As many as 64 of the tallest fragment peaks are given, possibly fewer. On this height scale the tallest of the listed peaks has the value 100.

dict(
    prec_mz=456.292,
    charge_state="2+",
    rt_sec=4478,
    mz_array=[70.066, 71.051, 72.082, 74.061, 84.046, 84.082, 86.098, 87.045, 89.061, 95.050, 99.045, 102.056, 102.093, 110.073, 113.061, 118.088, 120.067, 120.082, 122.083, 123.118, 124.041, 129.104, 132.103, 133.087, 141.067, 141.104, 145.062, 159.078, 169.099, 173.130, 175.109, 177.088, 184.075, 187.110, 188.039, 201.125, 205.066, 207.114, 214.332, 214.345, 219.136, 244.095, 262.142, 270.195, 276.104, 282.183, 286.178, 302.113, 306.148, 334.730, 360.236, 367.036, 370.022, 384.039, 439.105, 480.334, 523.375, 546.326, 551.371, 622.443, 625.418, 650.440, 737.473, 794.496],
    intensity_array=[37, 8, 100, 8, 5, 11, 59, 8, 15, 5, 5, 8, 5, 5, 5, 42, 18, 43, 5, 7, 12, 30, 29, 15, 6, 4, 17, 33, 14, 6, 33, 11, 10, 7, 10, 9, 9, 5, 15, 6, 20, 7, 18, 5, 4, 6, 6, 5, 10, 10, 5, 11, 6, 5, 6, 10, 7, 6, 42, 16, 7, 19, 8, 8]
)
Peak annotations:
y(1) 118.088
y(2) 175.109
y(3) 262.142
b(2) 270.195
b(4) 480.334
b(5) 551.371
b(6) 650.440
b(7) 737.473
b(8) 794.496
b(7)-H2O++ 360.236
a(5) 523.375
a(6) 622.443
int SG 145.062
int VS-H2O 169.099
int VS 187.110
int PIA 282.183
immonium P 70.066
immonium V 72.082
immonium L/I 86.098
Interpretation: RIPIAVSGV (99%)
PTMs: none
Monoisotopic mass: 910.5600 Da
Bonds covered: 6 of 8
Protein's organism: Homo sapiens
Order not fixed by the main ion series: R1-I2, P3-I4

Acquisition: Species sampled: Homo sapiens. Experimental condition: strain: HAP1; material: cultured cells; extract: HLA class I immunopeptides (W6/32 immunoprecipitation). No digest: the peptides were measured without adding a protease. Instrument: Q Exactive HF; fragmentation: HCD.